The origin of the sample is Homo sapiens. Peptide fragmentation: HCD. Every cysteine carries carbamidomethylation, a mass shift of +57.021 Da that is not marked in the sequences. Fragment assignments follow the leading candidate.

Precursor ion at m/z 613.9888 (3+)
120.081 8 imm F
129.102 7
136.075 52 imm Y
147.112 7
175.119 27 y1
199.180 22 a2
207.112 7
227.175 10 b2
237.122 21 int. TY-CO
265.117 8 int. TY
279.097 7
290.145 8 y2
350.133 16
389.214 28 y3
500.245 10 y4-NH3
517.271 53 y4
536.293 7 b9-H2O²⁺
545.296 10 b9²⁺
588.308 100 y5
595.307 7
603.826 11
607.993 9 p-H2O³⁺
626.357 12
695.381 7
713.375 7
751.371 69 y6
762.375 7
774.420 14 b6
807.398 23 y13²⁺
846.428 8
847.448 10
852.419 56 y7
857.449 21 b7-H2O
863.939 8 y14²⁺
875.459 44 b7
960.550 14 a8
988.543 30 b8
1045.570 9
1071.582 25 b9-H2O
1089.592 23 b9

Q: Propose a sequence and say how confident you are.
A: LLFRDETLTYAQVDR
Reliability: 99%
Competing matches: none close

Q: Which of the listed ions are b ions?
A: b2, b6, b7, b8 and b9.

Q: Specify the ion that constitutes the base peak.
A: The ion y5 accounts for m/z 588.308: the last 5 residues (AQVDR), charge 1+.

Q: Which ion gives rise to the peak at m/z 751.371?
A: m/z 751.371 is labelled y6, which refers to the last 6 residues (YAQVDR), charge 1+.

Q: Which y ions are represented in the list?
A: y1, y2, y3, y4, y5, y6, y7, y13 and y14.